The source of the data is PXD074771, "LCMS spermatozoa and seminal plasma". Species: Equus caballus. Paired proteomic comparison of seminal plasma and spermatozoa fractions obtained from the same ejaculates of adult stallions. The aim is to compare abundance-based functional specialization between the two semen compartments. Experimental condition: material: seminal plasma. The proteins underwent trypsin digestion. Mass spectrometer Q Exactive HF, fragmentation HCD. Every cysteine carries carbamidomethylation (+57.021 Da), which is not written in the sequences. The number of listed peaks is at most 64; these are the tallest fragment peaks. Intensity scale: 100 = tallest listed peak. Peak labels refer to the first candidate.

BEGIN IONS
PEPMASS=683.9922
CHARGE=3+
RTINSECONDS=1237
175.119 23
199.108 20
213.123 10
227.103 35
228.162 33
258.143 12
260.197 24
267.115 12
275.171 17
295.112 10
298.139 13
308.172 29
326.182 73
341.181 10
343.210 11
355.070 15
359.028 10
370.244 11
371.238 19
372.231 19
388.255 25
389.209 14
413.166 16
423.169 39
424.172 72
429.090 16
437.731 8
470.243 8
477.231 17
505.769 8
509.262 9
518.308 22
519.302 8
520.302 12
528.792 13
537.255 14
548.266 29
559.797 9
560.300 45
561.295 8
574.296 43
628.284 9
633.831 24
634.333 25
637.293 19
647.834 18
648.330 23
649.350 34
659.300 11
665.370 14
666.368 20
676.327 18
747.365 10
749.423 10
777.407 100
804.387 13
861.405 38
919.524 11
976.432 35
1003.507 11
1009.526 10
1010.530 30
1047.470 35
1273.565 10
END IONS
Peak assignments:
275.17: y2
477.23: y4
548.27: y5
676.33: y6
747.37: y7
804.39: y8
861.41: y9
976.43: y10
1047.47: y11
1273.57: y13
637.29: y13^2
308.17: b3
518.31: b5
649.35: b6
777.41: b7
389.21: b7^2
437.73: b8^2
1003.51: b9
258.14: y2-NH3
659.30: y6-NH3
628.28: y13-H2O^2
298.14: internal-PEA
413.17: internal-PEAD
470.24: internal-PLMQ
Call: AVHPLMQPEADGGAQASDQK (confidence 0.99)
Mods: none | Elemental formula: C85H136N26O31S | Monoisotopic mass: 2048.9586 Da | Precursor error: -1.8 ppm | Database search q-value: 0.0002 | Precursor neutral mass: 2048.955 Da